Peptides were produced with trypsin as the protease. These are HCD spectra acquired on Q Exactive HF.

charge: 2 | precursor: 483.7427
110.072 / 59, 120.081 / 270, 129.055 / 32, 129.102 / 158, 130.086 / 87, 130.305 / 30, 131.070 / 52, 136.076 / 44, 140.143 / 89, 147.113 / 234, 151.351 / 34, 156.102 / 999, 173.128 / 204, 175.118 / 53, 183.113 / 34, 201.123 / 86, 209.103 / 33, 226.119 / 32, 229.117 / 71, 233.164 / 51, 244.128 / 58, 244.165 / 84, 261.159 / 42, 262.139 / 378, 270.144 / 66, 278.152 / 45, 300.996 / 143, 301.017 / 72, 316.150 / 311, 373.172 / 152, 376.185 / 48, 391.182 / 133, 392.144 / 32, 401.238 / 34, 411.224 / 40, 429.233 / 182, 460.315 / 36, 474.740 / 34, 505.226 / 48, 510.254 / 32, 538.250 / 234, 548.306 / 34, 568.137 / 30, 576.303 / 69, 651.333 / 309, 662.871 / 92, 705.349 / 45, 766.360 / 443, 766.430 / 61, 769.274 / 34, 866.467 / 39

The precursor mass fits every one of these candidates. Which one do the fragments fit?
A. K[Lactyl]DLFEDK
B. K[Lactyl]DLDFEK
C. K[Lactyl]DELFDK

Candidate A. The b and y ion matches total 10 for A, 6 for B and 6 for C.

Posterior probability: 90%
Explained peaks:
120.081: imm(F)
129.102: y1-H2O
130.086: y1-NH3
147.113: y1
173.128: a1
201.123: internal DL-CO
229.117: internal DL
233.164: internal LF-CO
244.128: y2-H2O
261.159: internal LF
262.139: y2
316.150: b2
373.172: y3-H2O
376.185: internal DLF
391.182: y3
392.144: internal FED
401.238: a3
411.224: b3-H2O
429.233: b3
474.740: parent-H2O++
505.226: internal DLFE
538.250: y4
548.306: a4
576.303: b4
651.333: y5
705.349: b5
766.360: y6